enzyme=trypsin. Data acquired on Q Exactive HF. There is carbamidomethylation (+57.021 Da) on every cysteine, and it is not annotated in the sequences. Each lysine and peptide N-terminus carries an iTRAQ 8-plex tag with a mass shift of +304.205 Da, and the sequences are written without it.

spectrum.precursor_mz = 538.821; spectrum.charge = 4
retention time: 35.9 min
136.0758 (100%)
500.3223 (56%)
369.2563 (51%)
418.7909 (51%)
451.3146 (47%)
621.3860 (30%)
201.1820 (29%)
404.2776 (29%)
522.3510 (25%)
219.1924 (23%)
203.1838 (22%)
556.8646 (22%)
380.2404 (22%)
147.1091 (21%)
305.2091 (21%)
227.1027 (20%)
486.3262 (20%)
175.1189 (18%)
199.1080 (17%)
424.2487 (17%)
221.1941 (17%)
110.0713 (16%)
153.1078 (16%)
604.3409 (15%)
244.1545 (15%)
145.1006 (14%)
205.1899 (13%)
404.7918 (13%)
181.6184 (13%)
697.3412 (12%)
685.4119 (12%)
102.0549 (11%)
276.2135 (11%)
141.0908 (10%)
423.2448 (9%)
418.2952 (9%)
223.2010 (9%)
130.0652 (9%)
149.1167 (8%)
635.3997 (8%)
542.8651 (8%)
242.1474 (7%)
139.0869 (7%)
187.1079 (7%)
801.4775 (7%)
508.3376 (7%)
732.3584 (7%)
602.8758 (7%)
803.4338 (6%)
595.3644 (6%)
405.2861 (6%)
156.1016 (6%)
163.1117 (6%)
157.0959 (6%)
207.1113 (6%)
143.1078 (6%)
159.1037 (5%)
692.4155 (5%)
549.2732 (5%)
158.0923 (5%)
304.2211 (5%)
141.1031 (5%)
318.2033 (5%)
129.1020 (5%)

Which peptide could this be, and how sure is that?
* KVYLEPEYAK: confident

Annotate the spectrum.
102.0549 -> Imm-E, 136.0758 -> Imm-Y, 305.2091 -> whole tag, 369.2563 -> b1(2+), 418.7909 -> b2(2+), 451.3146 -> y1, 500.3223 -> b3(2+), 522.3510 -> y2, 556.8646 -> b4(2+), 621.3860 -> b5(2+), 685.4119 -> y3

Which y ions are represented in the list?
y1, y2 and y3.

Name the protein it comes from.
MOB kinase activator 2 (A0A8C2PD60), residues 23 to 32 (not unique: other genes encoding it, 1).

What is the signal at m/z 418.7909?
The ion at m/z 418.7909 is b2(2+), corresponding to the first 2 residues (KV), charge 2+.

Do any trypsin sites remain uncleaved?
1 found, after K1.